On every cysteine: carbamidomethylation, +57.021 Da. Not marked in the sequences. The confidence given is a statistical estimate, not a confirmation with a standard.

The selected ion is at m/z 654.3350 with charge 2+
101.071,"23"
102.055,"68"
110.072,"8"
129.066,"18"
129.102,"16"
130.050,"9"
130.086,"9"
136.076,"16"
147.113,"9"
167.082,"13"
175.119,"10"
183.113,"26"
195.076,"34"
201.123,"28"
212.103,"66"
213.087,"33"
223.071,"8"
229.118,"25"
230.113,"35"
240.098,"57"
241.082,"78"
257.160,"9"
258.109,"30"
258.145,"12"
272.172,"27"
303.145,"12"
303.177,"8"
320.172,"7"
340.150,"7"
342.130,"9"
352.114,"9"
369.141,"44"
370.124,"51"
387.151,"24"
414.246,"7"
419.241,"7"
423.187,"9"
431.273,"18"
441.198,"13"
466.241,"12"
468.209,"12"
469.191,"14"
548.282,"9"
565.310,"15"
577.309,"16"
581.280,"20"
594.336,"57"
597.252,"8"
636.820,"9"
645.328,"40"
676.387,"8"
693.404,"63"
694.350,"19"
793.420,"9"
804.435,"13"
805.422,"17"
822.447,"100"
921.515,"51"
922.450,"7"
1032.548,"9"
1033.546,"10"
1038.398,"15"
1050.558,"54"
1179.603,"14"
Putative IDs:
* QEEVEVYRQK, probability 99%
Modifications: none
Explained intensity: 72%
Cleavages seen: 8 of 9
Protein match: Apolipoprotein A-I (APOA1, A0A9L0RR06)
Species: Equus caballus
Precursor neutral mass: 1306.655 Da
Specificity: one end was not made by the enzyme
Residues the ladder does not order: R8-Q9
Fragment matches: a1 = 101.07 | imm(E) = 102.06 | y1-H2O = 129.10 | y1-NH3 = 130.09 | imm(Y) = 136.08 | y1 = 147.11 | EV-CO internal = 201.12 | EV internal = 229.12 | a2 = 230.11 | b2-H2O = 240.10 | b2-NH3 = 241.08 | y2-H2O = 257.16 | b2 = 258.11 | y2-NH3 = 258.15 | YR internal = 320.17 | b3-H2O = 369.14 | b3-NH3 = 370.12 | b3 = 387.15 | y3-NH3 = 414.25 | VYR internal = 419.24 | y3 = 431.27 | b4-H2O = 468.21 | b4-NH3 = 469.19 | EVYR internal = 548.28 | y4-NH3 = 577.31 | b9++ = 581.28 | y4 = 594.34 | b5-H2O = 597.25 | precursor-H2O++ = 645.33 | y5 = 693.40 | y6-H2O = 804.44 | y6-NH3 = 805.42 | y6 = 822.45 | y7 = 921.52 | y8-H2O = 1032.55 | y8-H2O isotope = 1033.55 | y8 = 1050.56 | y9 = 1179.60

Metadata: Species sampled: Equus caballus. Sample details: material: synovial fluid; extract: ProteoMiner depleted. The proteins were cleaved with trypsin. Note that the instrument was Q Exactive.